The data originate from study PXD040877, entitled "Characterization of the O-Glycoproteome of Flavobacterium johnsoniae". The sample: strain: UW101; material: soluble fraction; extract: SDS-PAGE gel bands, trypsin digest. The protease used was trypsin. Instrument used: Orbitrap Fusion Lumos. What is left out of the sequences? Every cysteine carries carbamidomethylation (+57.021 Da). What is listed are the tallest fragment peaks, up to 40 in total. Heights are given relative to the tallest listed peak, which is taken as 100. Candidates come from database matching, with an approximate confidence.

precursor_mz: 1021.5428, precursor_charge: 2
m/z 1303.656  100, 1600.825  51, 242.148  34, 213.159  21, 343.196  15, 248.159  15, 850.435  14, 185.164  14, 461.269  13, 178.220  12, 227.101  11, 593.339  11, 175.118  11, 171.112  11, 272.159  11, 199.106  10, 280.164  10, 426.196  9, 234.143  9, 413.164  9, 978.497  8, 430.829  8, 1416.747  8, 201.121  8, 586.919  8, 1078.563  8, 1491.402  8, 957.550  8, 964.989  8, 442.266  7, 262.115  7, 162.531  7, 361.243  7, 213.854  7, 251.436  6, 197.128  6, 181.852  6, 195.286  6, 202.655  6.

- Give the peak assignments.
  y1 +R 175.12, y5 593.34, y7 +QE 850.44, y8 +Q 978.50, y11 +PEV 1303.66, y12 +I 1416.75, y14 +PS 1600.83, b2 +GI 171.11, b3 +A 242.15, b5 +VT 442.27, internal TP 199.11, internal VT 201.12, internal PE 227.10, internal AVT 272.16

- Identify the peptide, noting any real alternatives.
  GIAVTPSIPEVQQEFASLR
Conf.: confident

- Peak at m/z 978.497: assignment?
  m/z 978.497 = y8; the last 8 residues (QQEFASLR), charge 1+.